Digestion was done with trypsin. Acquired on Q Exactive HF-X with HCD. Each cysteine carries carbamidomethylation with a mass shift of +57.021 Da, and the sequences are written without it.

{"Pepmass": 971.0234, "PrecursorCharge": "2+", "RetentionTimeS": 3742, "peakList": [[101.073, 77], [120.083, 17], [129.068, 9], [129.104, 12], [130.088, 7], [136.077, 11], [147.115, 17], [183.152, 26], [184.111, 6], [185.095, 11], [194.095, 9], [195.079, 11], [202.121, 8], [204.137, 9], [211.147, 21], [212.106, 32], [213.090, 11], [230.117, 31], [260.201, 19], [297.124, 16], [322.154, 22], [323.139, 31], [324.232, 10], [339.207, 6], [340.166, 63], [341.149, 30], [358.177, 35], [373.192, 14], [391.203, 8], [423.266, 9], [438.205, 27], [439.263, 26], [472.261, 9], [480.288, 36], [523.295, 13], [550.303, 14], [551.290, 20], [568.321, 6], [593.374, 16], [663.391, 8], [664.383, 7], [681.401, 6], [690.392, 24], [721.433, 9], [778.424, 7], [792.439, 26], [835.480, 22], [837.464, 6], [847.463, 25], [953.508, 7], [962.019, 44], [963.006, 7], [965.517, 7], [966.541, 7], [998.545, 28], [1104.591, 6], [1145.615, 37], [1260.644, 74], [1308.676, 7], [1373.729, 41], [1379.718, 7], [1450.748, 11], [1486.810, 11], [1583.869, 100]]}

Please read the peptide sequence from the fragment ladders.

The 2+ precursor ion, m/z 971.0234, has neutral mass 1940.032 Da.

In the y series, reading runs from the C-terminus and begins at water plus a proton (19.018):
y1 147.115: +128.097 = K
y2 260.201: +113.086 = L/I
y3 423.266: +163.065 = Y
y4 480.288: +57.022 = G
y5 593.374: +113.086 = L/I
y6 721.433: +128.059 = Q
y7 835.480: +114.047 = N
y8 998.545: +163.065 = Y
y9 1145.615: +147.070 = F
y10 1260.644: +115.029 = D
y11 1373.729: +113.085 = L/I
y12 1486.810: +113.081 = L/I
y13 1583.869: +97.059 = P
Taking the last y ion from MH+ leaves 357.17 = an unresolved gap

b ions: N-terminus first, starting mass one proton (1.007):
b2 230.117: +229.110 = a gap that fits Q + T (order open)
b3 358.177: +128.060 = Q
b5 568.321: +210.144 = a gap that fits L/I + P (order open)
b6 681.401: +113.080 = L/I

So far the sequence reads [229.110]QPLLDFYNQLGYLK, with masses in place of the unread parts. Read L as L or I.

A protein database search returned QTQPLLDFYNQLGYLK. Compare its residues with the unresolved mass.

229.110: QT, 229.106 by calculation
The whole peptide comes to 1940.004 Da, against 1940.032 measured.

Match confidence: 99%
Fragment ions:
- y13, 1583.87
- a1, 101.07
- y10, 1260.64
- b3-H2O, 340.17
- parent-H2O 2+, 962.02
- y11, 1373.73
- y9, 1145.62
- y4, 480.29
- b3, 358.18
- b2-H2O, 212.11
- b2, 230.12
- b3-NH3, 341.15
- y8, 998.55
- b4-NH3, 438.21
- y13 2+, 792.44
- int(PL-CO), 183.15
- int(PLLD), 439.26
- y14-H2O 2+, 847.46
- y7, 835.48
- int(PL), 211.15
- b5-NH3, 551.29
- y2, 260.20
- y1, 147.12
- F immonium, 120.08
- y5, 593.37
- b5-H2O, 550.30
- y1-H2O, 129.10
- Y immonium, 136.08
- y12, 1486.81
- b2-NH3, 213.09
- int(PLL), 324.23
- y3, 423.27
- y6, 721.43
- b6-H2O, 663.39
- a2, 202.12
- b7-H2O, 778.42
- b6-NH3, 664.38
- y1-NH3, 130.09
- b5, 568.32
- b6, 681.40
- int(QPL), 339.21